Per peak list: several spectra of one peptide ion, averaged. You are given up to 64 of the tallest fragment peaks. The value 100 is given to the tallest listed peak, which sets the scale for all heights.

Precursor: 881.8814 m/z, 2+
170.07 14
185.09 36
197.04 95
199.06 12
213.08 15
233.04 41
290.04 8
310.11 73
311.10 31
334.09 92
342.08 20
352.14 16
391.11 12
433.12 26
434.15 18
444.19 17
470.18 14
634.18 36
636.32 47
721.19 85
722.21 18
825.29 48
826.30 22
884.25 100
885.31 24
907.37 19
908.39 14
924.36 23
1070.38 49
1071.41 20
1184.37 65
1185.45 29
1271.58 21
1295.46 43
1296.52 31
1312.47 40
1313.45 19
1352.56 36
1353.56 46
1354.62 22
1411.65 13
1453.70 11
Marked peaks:
  233.04 b2-H2O
  290.04 b5(2+)
  334.09 b3-H2O
  352.14 b3
  433.12 b4-H2O
  444.19 y4-H2O
  634.18 y6
  721.19 y7
  722.21 y7+i
  884.25 y8
  885.31 y8+i
  1070.38 y9
  1071.41 y9+i
  1184.37 y10
  1185.45 y10+i
  1295.46 y11-NH3
  1296.52 y11-NH3+i
  1312.47 y11
  1313.45 y11+i
  1411.65 y12
Best candidate: YSTVQNWYSGDEEGK
Confidence in the match: 99%
Also possible: none
Molecular formula: C77H107N19O29; Theoretical neutral mass: 1761.7482 Da; Cleavages seen: 7 of 14; Order taken from the database: Y1-T3, G10-K15

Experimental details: The specimen is from Zea mays. Fragmented using HCD. Fragment tolerance: 0.5 m/z.